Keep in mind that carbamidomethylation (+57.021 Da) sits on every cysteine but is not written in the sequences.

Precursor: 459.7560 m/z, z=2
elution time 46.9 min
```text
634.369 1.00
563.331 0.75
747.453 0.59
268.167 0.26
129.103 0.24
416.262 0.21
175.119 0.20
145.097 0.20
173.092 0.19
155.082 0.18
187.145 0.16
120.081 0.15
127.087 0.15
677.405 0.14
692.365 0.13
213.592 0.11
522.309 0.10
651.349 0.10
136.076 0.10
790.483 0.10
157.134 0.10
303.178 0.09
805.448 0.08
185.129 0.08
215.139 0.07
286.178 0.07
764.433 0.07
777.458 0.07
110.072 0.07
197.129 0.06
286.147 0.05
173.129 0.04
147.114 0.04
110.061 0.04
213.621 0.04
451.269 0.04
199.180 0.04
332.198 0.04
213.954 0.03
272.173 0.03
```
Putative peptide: GPLEAYLR
Confidence: 99%
Modifications: none
Precursor mass error: +0.4 ppm
Matched intensity: 19%
Bond coverage: 5 of 7
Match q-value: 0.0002
Protein match: Aminopeptidase (anpepla, A0A8M1QVB8)
Location: 712-719
Ion assignments: 127.09 -> a2; 136.08 -> imm(Y); 155.08 -> b2; 175.12 -> y1; 268.17 -> b3; 451.27 -> y3; 522.31 -> y4; 651.35 -> y5; 764.43 -> y6

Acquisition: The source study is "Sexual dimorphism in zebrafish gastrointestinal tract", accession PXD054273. Taxon: Danio rerio. The sample: material: gastrointestinal tract. The peptides result from digestion with trypsin. Spectra from Q Exactive HF, fragmentation method HCD.